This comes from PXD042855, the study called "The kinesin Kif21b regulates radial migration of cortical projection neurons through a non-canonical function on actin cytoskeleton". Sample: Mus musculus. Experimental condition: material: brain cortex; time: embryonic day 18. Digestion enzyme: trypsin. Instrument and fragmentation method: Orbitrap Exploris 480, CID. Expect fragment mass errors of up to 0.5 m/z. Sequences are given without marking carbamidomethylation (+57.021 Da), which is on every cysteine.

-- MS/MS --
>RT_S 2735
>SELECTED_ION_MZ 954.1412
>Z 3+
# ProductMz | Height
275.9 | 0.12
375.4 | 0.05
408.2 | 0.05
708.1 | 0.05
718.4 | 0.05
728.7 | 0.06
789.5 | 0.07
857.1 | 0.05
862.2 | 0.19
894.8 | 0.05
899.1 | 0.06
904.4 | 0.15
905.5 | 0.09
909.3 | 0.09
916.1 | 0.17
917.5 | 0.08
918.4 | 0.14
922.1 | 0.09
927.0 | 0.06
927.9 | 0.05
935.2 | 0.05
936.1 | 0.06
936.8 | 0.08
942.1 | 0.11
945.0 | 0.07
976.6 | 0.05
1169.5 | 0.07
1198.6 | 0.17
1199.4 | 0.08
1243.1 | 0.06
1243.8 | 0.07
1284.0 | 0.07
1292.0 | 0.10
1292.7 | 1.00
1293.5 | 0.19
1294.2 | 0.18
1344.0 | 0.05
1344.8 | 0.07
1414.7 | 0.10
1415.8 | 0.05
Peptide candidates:
1. APAPAAPAAAEPQ[Deamidated]AEAPAAAASSEQSVAVKE selected as M+1 (prob. 0.80)
2. APAPAAPAAAEPQAEAPAAAASSEQ[Deamidated]SVAVKE selected as M+1 (prob. 0.10)
Protein's organism: Mus musculus
Identified fragments (top candidate):
- 275.9: y2
- 375.4: y3
- 976.6: y9
- 408.2: b5
- 718.4: b9
- 789.5: b10
- 918.4: b11
- 1344.8: b15
- 899.1: b21++
- 1243.1: b28++
- 1292.7: b29++
- 1198.6: b14-NH3 or b27-H2O++